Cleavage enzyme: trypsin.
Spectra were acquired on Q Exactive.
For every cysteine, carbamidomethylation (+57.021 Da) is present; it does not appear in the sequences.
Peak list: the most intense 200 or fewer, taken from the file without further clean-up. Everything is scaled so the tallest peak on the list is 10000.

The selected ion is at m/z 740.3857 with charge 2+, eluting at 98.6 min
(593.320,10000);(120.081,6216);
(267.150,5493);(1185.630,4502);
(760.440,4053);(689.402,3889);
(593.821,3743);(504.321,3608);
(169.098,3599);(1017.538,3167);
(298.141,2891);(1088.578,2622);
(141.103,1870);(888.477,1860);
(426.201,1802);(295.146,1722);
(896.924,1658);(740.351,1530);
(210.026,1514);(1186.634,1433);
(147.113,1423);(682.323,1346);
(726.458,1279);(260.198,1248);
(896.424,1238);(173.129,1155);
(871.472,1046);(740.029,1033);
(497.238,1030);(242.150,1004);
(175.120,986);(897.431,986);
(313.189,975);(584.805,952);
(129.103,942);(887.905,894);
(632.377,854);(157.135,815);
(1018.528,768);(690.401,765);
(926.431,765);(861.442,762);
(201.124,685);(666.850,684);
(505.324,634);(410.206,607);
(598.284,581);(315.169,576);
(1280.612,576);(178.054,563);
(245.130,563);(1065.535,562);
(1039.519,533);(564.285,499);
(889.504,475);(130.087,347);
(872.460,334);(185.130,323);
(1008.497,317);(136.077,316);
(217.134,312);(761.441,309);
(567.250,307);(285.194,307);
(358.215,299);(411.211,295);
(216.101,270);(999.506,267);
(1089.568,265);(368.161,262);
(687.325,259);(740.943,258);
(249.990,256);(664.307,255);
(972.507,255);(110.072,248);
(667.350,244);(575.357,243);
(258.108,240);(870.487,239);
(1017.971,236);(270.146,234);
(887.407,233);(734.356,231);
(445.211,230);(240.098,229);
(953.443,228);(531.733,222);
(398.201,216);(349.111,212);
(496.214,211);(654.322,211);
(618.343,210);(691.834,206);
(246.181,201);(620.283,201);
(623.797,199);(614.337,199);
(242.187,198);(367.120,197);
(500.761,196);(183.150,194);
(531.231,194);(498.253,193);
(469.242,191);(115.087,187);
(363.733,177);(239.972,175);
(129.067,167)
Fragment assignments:
y1 147.113
y2 260.198
y4 504.321
y5 575.357
y6 632.377
y7 689.402
y8 760.440
y10 1017.538
y11 1088.578
y12 1185.630
y12++ 593.320
y13++ 666.850
b2 295.146
y1-H2O 129.103
y1-NH3 130.087
y2-H2O 242.187
y9-NH3 871.472
y10-NH3++ 500.761
y12-NH3++ 584.805
b9-H2O 887.407
a2 267.150
internal-AG 129.067
internal-PA-CO 141.103
internal-PA 169.098
internal-FP-CO 217.134
internal-EQ-H2O 240.098
internal-FP 245.130
internal-EQ 258.108
internal-PAE 298.141
internal-PFL 358.215
internal-PAEQ 426.201
internal-FPAE 445.211
internal-PAEQA 497.238
imm F 120.081
y4 isotope 505.324
y12++ isotope 593.821
y13++ isotope 667.350
y7 isotope 690.401
y8 isotope 761.441
y12 isotope 1186.634
ID: FFPAEQAGGAPFLK, secure
Mass error: +0.7 ppm
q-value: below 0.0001
Measured neutral mass: 1478.757 Da
Residues whose order the peaks leave open: E5-Q6, P11-F12